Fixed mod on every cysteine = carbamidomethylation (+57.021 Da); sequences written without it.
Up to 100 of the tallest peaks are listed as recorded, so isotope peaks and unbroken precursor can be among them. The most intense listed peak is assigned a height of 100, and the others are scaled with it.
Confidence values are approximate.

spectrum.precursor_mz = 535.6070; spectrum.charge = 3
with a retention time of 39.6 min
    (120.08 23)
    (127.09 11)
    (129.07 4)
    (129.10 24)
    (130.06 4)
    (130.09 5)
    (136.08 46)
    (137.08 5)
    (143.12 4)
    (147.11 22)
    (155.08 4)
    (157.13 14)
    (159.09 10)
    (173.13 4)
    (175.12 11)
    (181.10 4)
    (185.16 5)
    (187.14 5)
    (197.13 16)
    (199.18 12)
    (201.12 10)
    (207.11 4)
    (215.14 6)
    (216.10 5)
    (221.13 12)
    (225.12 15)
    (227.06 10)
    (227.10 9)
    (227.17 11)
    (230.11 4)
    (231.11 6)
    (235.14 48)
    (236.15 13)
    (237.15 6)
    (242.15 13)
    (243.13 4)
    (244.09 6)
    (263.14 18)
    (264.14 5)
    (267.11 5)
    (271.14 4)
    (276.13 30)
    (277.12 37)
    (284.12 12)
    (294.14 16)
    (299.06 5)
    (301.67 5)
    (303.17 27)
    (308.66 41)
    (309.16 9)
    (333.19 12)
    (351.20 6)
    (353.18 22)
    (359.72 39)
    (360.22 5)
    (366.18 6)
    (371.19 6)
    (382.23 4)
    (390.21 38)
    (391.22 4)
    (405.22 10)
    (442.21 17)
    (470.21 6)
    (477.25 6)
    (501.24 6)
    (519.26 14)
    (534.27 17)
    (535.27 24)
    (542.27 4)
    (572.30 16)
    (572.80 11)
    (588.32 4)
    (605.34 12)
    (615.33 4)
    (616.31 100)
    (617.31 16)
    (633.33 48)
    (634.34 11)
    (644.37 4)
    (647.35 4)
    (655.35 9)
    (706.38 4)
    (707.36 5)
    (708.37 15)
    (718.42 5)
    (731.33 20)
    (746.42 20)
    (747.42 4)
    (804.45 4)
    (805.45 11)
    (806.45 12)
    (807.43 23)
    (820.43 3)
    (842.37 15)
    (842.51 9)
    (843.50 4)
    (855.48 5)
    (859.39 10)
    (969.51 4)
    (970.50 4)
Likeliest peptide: GPLHEVLQDPEGWK [confident, 99%]
Modifications: none
Formula: C73H109N19O22
Theoretical neutral mass: 1603.7995 Da
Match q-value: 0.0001
Source protein: Uncharacterized protein (TGGT1_275650, A0A125YZ25)
Position in protein: 604-617
Species: Toxoplasma gondii
Order taken from the database: G1-P2, L3-H4, E5-V6
Peak identities: 127.09: a2 | 129.10: y1-H2O | 130.09: y1-NH3 | 147.11: y1 | 155.08: b2 | 159.09: imm(W) | 284.12: internal PEG | 308.66: y5^2 | 309.16: y5^2 isotope | 333.19: y2 | 366.18: y6^2 | 390.21: y3 | 391.22: y3 isotope | 405.22: b4 | 477.25: internal PLHE | 501.24: y4-H2O | 519.26: y4 | 605.34: a6 | 615.33: b6-H2O | 616.31: y5 | 617.31: y5 isotope | 633.33: b6 | 634.34: b6 isotope | 718.42: a7 | 731.33: y6 | 746.42: b7 | 747.42: b7 isotope | 842.37: y7-NH3 | 859.39: y7

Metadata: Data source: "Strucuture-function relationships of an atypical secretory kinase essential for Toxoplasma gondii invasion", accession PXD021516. Material from Toxoplasma gondii GT1 was analysed. The digest was prepared with trypsin. Data acquired on Q Exactive Plus.